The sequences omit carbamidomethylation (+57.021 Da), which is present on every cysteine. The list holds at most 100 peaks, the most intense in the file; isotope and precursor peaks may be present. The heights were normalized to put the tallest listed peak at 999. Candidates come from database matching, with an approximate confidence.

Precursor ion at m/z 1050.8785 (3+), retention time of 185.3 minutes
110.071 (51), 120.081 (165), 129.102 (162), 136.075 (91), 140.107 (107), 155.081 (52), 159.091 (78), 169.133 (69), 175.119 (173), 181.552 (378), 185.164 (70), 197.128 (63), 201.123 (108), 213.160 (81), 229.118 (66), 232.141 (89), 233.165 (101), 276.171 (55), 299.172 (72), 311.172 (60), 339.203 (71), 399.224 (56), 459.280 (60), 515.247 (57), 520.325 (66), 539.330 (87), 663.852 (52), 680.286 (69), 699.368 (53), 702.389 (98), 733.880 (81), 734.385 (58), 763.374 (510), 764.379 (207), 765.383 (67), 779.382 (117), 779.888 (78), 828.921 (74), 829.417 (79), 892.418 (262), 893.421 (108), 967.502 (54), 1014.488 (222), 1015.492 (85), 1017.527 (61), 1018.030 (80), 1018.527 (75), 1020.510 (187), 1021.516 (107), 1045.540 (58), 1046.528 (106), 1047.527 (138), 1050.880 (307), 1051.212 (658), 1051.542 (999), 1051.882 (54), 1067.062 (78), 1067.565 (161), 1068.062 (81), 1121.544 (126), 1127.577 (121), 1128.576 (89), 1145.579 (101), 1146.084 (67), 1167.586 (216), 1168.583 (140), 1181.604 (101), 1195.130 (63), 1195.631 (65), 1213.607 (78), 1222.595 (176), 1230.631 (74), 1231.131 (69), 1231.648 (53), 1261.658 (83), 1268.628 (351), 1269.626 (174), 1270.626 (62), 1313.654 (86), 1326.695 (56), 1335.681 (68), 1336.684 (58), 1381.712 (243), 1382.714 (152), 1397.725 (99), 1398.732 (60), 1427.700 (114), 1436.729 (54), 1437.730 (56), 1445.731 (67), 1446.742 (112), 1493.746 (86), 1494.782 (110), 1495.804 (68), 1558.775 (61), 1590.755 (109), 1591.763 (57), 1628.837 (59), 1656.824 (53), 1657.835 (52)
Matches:
  IFGPIWNRDNIACVILTFKEPFGTEGR (0.99)
Modified residues: only the fixed ones; Precursor mass error: +0.5 ppm; Bond coverage: 14 of 26; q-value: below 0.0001; Species: Homo sapiens; Stretches of unproven order: I1-F2, G3-N10, P21-E25
Assigned peaks:
175.119: y1
232.141: y2
763.374: y7
892.418: y8
1020.510: y9
1167.586: y10
1268.628: y11
1381.712: y12
1494.782: y13
1445.731: y25^2
1213.607: b10
1326.695: b11
663.852: b11^2
1397.725: b12
699.368: b12^2
779.382: b13^2
1656.824: b14
828.921: b14^2
1017.527: y18-H2O^2
1436.729: y25-H2O^2
967.502: b8-NH3
233.165: a2
1628.837: a14
1050.880: parent^3
299.172: int NIA
120.081: imm. F
159.091: imm. W
764.379: y7 M+1
765.383: y7 M+2
779.888: b13^2 M+1
829.417: b14^2 M+1
893.421: y8 M+1
1018.030: y18-H2O^2 M+1
1018.527: y18-H2O^2 M+2
1021.516: y9 M+1
1051.212: parent^3 M+1
1051.542: parent^3 M+2
1051.882: parent^3 M+3
1168.583: y10 M+1
1269.626: y11 M+1
1270.626: y11 M+2
1382.714: y12 M+1
1398.732: b12 M+1
1657.835: b14 M+1

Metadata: Organisms in this study: Escherichia coli and Homo sapiens. Recorded for this sample: strain: A549; material: cells; treatment: no fixation; dose: 1 mM labeling reagent; time: 30 min labeling; medium: Ham's F-12K with 10% FBS. The sample was digested using trypsin. The mass spectrometer used was Orbitrap Eclipse, with HCD as the fragmentation method.